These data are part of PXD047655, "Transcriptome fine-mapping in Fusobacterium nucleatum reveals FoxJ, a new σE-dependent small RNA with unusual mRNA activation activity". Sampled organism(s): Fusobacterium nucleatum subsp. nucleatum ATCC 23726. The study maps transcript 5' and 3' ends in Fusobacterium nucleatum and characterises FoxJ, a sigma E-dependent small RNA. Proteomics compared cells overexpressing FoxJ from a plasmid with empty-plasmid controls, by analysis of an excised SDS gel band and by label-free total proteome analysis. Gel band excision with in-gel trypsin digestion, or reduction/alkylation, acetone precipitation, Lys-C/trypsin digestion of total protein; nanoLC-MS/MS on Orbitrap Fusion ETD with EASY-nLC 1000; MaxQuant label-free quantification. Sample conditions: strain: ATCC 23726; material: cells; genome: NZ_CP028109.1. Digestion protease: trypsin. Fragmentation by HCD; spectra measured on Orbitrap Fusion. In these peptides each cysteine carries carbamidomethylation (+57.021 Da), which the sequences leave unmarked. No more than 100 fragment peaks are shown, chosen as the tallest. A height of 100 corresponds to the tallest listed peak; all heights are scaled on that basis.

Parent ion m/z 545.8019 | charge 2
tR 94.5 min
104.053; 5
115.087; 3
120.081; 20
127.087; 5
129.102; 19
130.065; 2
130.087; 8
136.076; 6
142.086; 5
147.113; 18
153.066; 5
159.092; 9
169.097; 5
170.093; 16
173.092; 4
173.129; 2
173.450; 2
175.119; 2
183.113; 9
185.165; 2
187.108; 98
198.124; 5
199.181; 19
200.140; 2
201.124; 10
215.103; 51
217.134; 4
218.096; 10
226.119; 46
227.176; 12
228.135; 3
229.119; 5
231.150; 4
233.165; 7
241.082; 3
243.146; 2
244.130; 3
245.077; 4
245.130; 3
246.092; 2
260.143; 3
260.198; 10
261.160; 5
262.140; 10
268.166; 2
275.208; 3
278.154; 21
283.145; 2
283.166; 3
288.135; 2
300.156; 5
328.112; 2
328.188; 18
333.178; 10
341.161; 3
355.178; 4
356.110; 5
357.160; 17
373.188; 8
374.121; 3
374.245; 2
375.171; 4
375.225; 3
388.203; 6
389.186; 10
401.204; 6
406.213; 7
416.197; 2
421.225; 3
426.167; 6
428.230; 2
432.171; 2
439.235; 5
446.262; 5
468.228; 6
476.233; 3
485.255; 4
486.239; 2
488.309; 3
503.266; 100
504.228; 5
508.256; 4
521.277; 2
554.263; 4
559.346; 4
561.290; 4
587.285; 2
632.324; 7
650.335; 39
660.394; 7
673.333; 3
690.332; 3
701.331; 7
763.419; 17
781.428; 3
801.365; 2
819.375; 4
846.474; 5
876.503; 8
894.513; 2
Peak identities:
  503.27 y4
  187.11 a2
  215.10 b2
  226.12 internal PQ
  650.34 y5
  278.15 y2
  120.08 immonium F
  199.18 internal IL-28
  129.10 y1-18
  328.19 b3
  147.11 y1
  763.42 y6
  357.16 internal PQM
  227.18 internal IL
  389.19 y3-17
  130.09 y1-17
  373.19 internal FPQ
  876.50 y7
  406.21 y3
  233.17 internal LF-28
  388.20 y3-18
  104.05 immonium M
  198.12 internal PQ-28
  261.16 internal LF
  504.23 internal FPQM
  217.13 internal FP-28
  485.26 y4-18
  245.13 internal FP
  260.14 y2-18
  486.24 y4-17
  374.25 internal ILF
Best candidate: DVILFPQMK
How sure: 0.99
Mods: none
Theoretical neutral mass: 1089.5893 Da
Precursor mass error: -0.0 ppm
Matched intensity: 66%
Bonds covered: 7 of 8
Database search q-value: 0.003
From protein: Lysine--tRNA ligase (lysS, Q8RG52)
Organism: Fusobacterium nucleatum
Neutral mass: 1089.589 Da
Order not shown by the fragments: D1-V2